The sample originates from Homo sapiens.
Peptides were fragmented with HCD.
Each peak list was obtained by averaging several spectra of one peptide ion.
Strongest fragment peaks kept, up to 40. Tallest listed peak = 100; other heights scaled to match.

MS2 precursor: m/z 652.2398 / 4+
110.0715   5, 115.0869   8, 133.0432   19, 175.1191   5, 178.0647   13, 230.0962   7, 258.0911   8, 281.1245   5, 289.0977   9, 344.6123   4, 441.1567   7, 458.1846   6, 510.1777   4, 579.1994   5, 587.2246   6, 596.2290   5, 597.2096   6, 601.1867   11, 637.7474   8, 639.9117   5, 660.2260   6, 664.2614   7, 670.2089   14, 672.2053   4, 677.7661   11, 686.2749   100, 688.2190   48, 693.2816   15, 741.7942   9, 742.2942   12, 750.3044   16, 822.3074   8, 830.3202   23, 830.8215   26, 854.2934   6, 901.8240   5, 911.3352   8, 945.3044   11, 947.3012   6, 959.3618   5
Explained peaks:
- 175.1191: y1 +R
- 596.2290: y4 +TC(cam)C(cam)
- 587.2246: y8++
- 637.7474: y9++ +T
- 686.2749: y10++ +P
- 750.3044: y11++ +Q
- 830.3202: y12++ +C(cam)
- 579.1994: y4-NH3
- 677.7661: y10-NH3++
- 741.7942: y11-NH3++
- 289.0977: int. C(cam)Q
- 110.0715: immonium H
- 133.0432: immonium C(cam)
- 742.2942: y11-NH3++ isotope
- 830.8215: y12++ isotope
Top hit: M(ox)THC(cam)C(cam)SPGC(cam)QPTC(cam)C(cam)RTTC(cam)C(cam)R, 90%
Modified residues: oxidation on M1, carbamidomethylation on C4, carbamidomethylation on C5, carbamidomethylation on C9, carbamidomethylation on C13, carbamidomethylation on C14, carbamidomethylation on C18 and carbamidomethylation on C19; Order not shown by the fragments: M1-G8, C13-T16, T17-C19